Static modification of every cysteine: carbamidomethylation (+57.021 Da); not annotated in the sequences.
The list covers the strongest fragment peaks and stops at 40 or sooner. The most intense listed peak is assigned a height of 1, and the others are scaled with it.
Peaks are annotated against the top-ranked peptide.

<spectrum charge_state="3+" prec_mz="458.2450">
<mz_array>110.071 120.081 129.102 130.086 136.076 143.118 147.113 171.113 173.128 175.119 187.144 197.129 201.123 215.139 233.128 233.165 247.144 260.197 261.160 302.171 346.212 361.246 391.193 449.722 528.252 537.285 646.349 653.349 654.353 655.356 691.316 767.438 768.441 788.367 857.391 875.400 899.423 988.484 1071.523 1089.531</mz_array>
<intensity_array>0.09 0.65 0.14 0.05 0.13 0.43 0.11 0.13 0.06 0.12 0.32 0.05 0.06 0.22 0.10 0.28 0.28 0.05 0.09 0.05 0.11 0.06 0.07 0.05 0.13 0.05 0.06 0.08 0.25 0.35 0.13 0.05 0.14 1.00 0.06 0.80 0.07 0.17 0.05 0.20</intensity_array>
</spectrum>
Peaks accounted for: y1 +R = 175.119; y3 +SE = 391.193; y4 +H = 528.252; y5 +Y = 691.316; y6 +P = 788.367; y7 +S = 875.400; y8 +L = 988.484; y9 +T = 1089.531; b2 +GL = 171.113; y7-H2O = 857.391; y9-H2O = 1071.523; a2 = 143.118; int LS-CO = 173.128; int IT-CO = 187.144; int IT-H2O = 197.129; int LS = 201.123; int IT = 215.139; int TLS = 302.171; imm. H = 110.071; imm. Y = 136.076
Call: GLITLSPYHSER
Confidence: 0.99
Molecular formula: C61H97N17O19; Monoisotopic mass: 1371.7147 Da; Mass error: -1.1 ppm; Backbone bonds with an ion: 9 of 11; Neutral mass: 1371.713 Da

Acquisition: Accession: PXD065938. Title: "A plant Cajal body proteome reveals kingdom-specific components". This sample is of Nicotiana benthamiana origin. Conditions of this sample: material: leaf nuclear fractions and isolated Cajal bodies; extract: fluorescence-activated sorted nuclei and particles, crosslink reversed; method: label-free, Orbitrap Exploris 480, top20 HCD; pooled peak list. Protease for the digest: trypsin. Fragment peaks have been charge-reduced to 1+ wherever their charge could be determined.